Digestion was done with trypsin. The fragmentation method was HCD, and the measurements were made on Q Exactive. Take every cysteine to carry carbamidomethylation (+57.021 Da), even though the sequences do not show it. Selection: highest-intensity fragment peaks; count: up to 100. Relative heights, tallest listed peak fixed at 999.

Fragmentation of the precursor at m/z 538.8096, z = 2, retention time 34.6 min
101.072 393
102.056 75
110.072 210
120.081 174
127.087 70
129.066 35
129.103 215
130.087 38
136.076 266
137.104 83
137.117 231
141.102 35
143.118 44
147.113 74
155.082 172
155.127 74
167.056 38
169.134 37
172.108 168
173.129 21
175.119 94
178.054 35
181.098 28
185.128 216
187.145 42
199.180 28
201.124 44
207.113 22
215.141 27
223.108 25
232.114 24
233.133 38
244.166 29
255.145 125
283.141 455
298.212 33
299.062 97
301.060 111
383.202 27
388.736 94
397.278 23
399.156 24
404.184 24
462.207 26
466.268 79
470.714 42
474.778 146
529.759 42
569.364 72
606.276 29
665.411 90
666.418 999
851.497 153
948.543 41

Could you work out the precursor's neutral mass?
1075.605 Da. Working: subtract the proton mass 1.00728 from the m/z, then multiply by 2.

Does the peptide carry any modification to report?
Yes - a heavy SILAC label on R11.

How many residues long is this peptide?
Residues: 11.

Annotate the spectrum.
ion	m/z
y1	185.128
y2	298.212
y5	569.364
y6	666.418
y8	851.497
y9	948.543
y9++	474.778
b2	129.066
b4	283.141
y7-H2O++	388.736
y9-NH3++	466.268
a2	101.072
a4	255.145
int PG-CO	127.087
int PG	155.082
int TI-CO	187.145
int TI	215.141

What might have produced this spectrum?
- GAPGQPGTILR[Label:13C(6)15N(4)] - 99%

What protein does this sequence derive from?
Host cell factor 1 (HCFC1, P51610, Homo sapiens), residues 837 to 847.

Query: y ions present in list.
y1, y2, y5, y6, y8 and y9.